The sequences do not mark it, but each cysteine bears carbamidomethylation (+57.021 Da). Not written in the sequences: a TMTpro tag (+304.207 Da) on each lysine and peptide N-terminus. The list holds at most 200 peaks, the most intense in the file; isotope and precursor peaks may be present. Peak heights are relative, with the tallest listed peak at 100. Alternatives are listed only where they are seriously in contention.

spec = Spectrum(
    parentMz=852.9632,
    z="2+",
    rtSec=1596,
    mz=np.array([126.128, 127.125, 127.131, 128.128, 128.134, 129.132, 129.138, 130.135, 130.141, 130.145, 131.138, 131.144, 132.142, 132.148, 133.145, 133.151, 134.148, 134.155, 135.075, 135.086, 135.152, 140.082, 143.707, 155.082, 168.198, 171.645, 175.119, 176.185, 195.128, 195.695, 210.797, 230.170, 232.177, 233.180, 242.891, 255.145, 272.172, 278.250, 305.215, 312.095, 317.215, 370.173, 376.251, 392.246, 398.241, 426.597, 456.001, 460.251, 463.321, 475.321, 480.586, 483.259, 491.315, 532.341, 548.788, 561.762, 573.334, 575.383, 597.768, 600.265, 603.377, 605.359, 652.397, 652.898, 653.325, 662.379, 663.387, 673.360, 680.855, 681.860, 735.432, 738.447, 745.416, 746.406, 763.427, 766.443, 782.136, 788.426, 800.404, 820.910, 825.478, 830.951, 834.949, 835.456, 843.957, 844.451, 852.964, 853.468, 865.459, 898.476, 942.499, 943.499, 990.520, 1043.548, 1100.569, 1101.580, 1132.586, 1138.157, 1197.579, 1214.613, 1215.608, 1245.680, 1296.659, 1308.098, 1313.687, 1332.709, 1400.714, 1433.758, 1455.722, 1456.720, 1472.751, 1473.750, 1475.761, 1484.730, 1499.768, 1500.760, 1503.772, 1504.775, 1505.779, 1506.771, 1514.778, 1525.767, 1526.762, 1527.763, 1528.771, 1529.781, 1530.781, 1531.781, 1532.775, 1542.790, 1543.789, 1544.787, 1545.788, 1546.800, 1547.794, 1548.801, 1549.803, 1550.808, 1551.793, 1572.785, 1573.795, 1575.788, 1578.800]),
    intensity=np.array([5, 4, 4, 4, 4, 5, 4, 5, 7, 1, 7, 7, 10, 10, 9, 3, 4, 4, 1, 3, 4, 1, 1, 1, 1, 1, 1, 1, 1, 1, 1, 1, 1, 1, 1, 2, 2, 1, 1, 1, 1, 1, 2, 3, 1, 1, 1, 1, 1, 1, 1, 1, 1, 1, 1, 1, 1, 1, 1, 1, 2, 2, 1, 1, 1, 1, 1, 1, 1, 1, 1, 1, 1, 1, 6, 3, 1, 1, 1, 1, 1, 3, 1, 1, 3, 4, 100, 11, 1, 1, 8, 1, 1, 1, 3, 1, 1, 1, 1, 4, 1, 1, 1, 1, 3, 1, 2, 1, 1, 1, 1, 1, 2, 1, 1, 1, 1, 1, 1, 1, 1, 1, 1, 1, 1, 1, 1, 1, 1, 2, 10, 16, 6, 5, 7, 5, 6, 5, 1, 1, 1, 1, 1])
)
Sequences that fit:
1. SVNGTPGSQLSTPR (99%)
PTMs: only the fixed ones
Formula: C65[13C]7H122N20[15N]2O25
Calculated monoisotopic mass: 1703.9127 Da
Share of listed intensity explained: 69%
Protein: Serine/threonine-protein kinase DCLK1 (Dclk1, Q9JLM8)
Organism: Mus musculus
Precursor neutral mass: 1703.912 Da
Specificity: one end was not made by the enzyme
Order not fixed by the main ion series: P6-G7, S8-Q9
Annotation: 126.128 (reporter ion), 127.125 (reporter ion), 127.131 (reporter ion), 128.128 (reporter ion), 128.134 (reporter ion), 129.132 (reporter ion), 129.138 (reporter ion), 130.135 (reporter ion), 130.141 (reporter ion), 130.145 (reporter ion), 131.138 (reporter ion), 131.144 (reporter ion), 132.142 (reporter ion), 132.148 (reporter ion), 133.145 (reporter ion), 133.151 (reporter ion), 134.148 (reporter ion), 134.155 (reporter ion), 135.152 (reporter ion), 175.119 (y1), 255.145 (y2-NH3), 272.172 (y2), 305.215 (intact tag), 370.173 (int. NGTP), 392.246 (b1), 460.251 (y4), 463.321 (a2), 483.259 (int. PGSQL), 491.315 (b2), 573.334 (y5), 605.359 (b3), 662.379 (b4), 663.387 (b4 iso1), 735.432 (a5), 745.416 (b5-H2O), 746.406 (b5-NH3), 763.427 (b5), 788.426 (y7), 843.957 (precursor-H2O^2), 844.451 (precursor-H2O^2 iso1), 852.964 (precursor^2), 853.468 (precursor^2 iso1), 942.499 (y9), 943.499 (y9 iso1), 1043.548 (y10), 1100.569 (y11), 1101.580 (y11 iso1), 1132.586 (b9), 1197.579 (y12-NH3), 1214.613 (y12), 1215.608 (y12 iso1), 1245.680 (b10), 1296.659 (y13-NH3), 1313.687 (y13), 1332.709 (b11), 1433.758 (b12)

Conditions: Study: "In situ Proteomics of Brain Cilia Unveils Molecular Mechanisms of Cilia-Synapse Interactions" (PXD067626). In terms of species, the sample is from Mus musculus. Conditions of this sample: extract: streptavidin-enriched biotinylated proteins; fraction: fraction 7. Proteins were proteolysed with trypsin. Tandem mass spectra were obtained by HCD.